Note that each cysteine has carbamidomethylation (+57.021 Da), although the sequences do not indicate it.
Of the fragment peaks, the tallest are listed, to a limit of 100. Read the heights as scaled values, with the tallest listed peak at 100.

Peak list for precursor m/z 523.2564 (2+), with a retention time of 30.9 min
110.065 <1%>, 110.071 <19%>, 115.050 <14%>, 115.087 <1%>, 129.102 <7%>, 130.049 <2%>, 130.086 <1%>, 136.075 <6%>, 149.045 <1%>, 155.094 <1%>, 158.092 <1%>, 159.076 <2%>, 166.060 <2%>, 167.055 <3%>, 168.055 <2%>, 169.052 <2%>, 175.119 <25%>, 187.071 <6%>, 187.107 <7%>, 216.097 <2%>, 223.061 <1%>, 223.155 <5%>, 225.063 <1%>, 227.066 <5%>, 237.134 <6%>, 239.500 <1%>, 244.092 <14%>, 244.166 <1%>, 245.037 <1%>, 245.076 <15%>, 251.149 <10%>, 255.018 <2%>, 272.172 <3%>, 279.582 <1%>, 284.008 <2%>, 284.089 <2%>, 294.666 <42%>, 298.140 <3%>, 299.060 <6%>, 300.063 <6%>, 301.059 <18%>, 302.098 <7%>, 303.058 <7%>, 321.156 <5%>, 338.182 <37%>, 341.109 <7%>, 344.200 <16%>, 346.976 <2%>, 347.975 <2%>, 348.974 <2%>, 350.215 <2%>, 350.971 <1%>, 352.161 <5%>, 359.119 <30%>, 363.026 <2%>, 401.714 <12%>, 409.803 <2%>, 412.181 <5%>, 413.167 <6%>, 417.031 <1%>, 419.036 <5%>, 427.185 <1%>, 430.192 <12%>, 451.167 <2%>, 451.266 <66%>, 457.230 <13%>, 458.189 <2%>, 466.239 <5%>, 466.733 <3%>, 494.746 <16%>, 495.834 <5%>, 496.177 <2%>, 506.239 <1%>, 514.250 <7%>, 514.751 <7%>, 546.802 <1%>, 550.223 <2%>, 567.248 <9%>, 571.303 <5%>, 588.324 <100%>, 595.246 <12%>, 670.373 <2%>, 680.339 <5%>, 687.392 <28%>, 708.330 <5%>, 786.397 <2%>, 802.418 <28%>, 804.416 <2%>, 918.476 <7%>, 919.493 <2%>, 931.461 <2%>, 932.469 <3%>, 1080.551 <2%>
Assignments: {"y1 +R": 175.119, "y2 +Y": 338.182, "y3 +L": 451.266, "y4 +H": 588.324, "y4(2+)": 294.666, "y5 +V": 687.392, "y5(2+)": 344.200, "y6 +D": 802.418, "y6(2+)": 401.714, "y7 +E": 931.461, "y7(2+)": 466.239, "y8(2+) +G": 494.746, "b2 +GG": 115.050, "b3 +E": 244.092, "b4 +D": 359.119, "b5 +V": 458.189, "b6 +H": 595.246, "b7 +L": 708.330, "y1-NH3": 158.092, "y2-NH3": 321.156, "y4-NH3": 571.303, "y5-NH3": 670.373, "y7-H2O(2+)": 457.230, "b4-H2O": 341.109, "a3": 216.097, "a5": 430.192, "a6": 567.248, "a7": 680.339, "parent-H2O(2+)": 514.250, "GE-CO internal": 159.076, "GE internal": 187.071, "HL-CO internal": 223.155, "ED-H2O internal": 227.066, "VH internal": 237.134, "ED internal": 245.076, "HL internal": 251.149, "GED-H2O internal": 284.089, "GED internal": 302.098, "VHL internal": 350.215, "DVH internal": 352.161, "immonium H": 110.071, "immonium Y": 136.075, "parent-H2O(2+) isotope": 514.751}
Likeliest peptide: GGEDVHLYR (prob. 99%)
Mass error: -0.6 ppm
Matched intensity: 81%
Observed mass: 1044.498 Da
Order not shown by the fragments: none

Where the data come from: The biological material was derived from Homo sapiens. Peptides were fragmented with HCD.